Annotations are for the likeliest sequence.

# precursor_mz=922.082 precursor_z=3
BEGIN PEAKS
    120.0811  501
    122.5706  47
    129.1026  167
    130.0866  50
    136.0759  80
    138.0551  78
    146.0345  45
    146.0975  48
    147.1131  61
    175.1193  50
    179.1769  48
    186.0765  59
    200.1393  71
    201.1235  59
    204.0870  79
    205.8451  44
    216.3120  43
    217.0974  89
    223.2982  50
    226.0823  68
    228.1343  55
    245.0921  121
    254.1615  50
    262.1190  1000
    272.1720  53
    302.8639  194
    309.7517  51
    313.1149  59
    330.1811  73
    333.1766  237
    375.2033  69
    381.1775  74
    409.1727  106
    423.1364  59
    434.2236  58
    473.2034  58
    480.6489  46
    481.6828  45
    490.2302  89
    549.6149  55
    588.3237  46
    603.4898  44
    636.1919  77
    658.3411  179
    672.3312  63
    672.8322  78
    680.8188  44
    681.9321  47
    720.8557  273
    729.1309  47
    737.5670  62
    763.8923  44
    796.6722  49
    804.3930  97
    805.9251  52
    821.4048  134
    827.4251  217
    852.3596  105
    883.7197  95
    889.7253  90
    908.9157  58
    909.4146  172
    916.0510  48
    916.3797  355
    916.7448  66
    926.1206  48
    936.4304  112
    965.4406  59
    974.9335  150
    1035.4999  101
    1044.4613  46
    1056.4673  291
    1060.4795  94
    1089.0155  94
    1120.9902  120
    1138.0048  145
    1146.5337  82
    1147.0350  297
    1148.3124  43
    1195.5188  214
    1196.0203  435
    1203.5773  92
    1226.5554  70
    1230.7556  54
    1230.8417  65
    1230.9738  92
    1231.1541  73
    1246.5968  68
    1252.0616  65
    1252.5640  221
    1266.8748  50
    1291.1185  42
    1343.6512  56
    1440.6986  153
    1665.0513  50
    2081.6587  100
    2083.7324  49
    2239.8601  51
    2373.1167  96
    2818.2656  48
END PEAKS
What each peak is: immonium F (120.0811), y1-H2O (129.1026), y1-NH3 (130.0866), immonium Y (136.0759), y1 (147.1131), int. NI-CO (200.1393), int. NI (228.1343), b2-NH3 (245.0921), int. RP (254.1615), b2 (262.1190), y3 (333.1766), b3 (375.2033), b4-NH3 (473.2034), b4 (490.2302), y6 (658.3411), y12++ (672.3312), y12++ 13C (672.8322), y13++ (720.8557), y7 (821.4048), y8 (936.4304), y9 (1035.4999), b9 (1060.4795), y20-H3PO4++ (1089.0155), y20++ (1138.0048), y21-H3PO4++ (1146.5337), y21++ (1195.5188), y21++ 13C (1196.0203), b11-H3PO4 (1226.5554), y11 (1246.5968), y22++ (1252.0616), y12 (1343.6512), y13 (1440.6986)
Possible identities: {"FNIDGNNERPS[Phospho]PPPNVDYPLDGEK": "near certain, 99%"}
Share of listed intensity explained: 47%
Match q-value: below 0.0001
From protein: Actin-related protein 10 (ACTR10, Q9NZ32)
Protein positions: 231-254
Organism: Homo sapiens
Neutral mass: 2763.224 Da

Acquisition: Sample species: Homo sapiens. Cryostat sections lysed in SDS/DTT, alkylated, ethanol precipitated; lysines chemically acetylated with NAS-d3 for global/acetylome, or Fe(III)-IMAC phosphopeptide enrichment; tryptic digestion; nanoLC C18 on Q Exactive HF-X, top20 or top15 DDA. Enzyme used for proteolysis: trypsin. Acquired with HCD fragmentation.